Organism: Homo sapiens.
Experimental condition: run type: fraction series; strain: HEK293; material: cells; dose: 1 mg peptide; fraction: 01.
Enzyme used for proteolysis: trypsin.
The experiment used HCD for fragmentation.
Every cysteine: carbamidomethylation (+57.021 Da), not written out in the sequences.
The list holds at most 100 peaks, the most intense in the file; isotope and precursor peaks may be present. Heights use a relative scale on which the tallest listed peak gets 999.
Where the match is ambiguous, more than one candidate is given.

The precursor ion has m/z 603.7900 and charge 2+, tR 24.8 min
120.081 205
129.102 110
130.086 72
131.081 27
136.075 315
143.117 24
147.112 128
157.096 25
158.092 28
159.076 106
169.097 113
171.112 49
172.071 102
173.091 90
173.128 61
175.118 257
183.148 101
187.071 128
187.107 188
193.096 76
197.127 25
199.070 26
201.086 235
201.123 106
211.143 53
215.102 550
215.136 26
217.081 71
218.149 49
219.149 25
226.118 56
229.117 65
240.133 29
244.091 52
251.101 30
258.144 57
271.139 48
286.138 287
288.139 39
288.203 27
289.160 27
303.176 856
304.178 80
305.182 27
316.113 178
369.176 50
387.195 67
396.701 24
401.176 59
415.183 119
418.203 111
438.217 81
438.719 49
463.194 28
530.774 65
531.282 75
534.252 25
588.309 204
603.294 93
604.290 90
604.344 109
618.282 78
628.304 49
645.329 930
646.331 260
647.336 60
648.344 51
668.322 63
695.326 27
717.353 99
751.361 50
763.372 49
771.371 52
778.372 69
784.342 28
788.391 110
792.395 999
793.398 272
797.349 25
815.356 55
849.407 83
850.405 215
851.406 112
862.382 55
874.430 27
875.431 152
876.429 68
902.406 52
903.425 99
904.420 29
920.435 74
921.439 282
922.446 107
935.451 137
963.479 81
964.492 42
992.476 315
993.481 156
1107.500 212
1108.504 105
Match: VDAQ[Deamidated]FGGIDQR (confident, 99%)
Mods: deamidation on Q4 | Chemical formula: C51H79N15O19 | Mass error: -1.8 ppm | Bonds covered: 10 of 10 | Protein: Tyrosine--tRNA ligase, cytoplasmic (YARS1, P54577) | Protein's organism: Homo sapiens | Residues the ladder does not order: none
Interpreted peaks: y7 (792.40); y6 (645.33); y2 (303.18); b2 (215.10); y9 (992.48); b3 (286.14); y8 (921.44); y7 isotope (793.40); y6 isotope (646.33); y1 (175.12); int. AQ[Deamidated] (201.09); y10 (1107.50); immonium F (120.08); y5 (588.31); a2 (187.11); int. DAQ[Deamidated] (316.11); y9 isotope (993.48); int. DA (187.07); b4 (415.18); y3 (418.20); y8 isotope (922.45); int. ID-CO (201.12); int. DA-CO (159.08); y10 isotope (1108.50); y8-H2O (903.43); int. AQ[Deamidated]-CO (173.09); y2 isotope (304.18); y4 (531.28); int. ID (229.12); y6 2nd isotope (647.34); y3-NH3 (401.18); a3 (258.14); int. DQ (244.09); y6 3rd isotope (648.34); int. GI (171.11); y6-NH3 (628.30); y1-NH3 (158.09); y2 2nd isotope (305.18); int. GI-CO (143.12); y7++ (396.70)